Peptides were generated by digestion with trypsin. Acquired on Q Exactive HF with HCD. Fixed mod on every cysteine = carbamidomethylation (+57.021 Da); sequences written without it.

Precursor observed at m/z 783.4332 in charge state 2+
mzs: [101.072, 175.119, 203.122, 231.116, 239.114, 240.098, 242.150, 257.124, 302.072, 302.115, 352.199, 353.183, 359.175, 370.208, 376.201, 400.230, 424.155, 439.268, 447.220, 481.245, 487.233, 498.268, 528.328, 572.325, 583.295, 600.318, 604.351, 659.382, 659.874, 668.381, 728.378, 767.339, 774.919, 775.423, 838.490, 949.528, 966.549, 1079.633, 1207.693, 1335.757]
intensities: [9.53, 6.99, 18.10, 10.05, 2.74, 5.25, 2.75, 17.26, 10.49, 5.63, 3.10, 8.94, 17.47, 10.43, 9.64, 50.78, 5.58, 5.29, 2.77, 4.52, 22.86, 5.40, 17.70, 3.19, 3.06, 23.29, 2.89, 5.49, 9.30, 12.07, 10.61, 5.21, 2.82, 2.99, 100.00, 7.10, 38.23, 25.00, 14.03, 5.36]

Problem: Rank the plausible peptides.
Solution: MVQQLQPNVKPQR
Estimated confidence: confident

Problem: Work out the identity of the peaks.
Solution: immonium Q 101.072; y1 175.119; a2 203.122; b2 231.116; internal QL 242.150; internal QQ 257.124; b3 359.175; internal QQL 370.208; y3 400.230; internal PNVK 439.268; b4 487.233; internal QQLQ 498.268; y4 528.328; a5 572.325; b5-NH3 583.295; b5 600.318; y10^2 604.351; y11^2 668.381; b6 728.378; p-NH3^2 774.919; p-NH3^2 iso1 775.423; y7 838.490; y8-NH3 949.528; y8 966.549; y9 1079.633; y10 1207.693; y11 1335.757

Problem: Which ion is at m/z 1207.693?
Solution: For m/z 1207.693, the assignment is y10: the last 10 residues (QLQPNVKPQR), charge 1+.

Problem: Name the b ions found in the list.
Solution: b2, b3, b4, b5 and b6.

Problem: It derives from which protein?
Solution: Biotin carboxyl carrier protein of acetyl-CoA carboxylase (BSQ49_03620, A0A3Q8CBQ7, Liquorilactobacillus hordei), residues 41 to 53.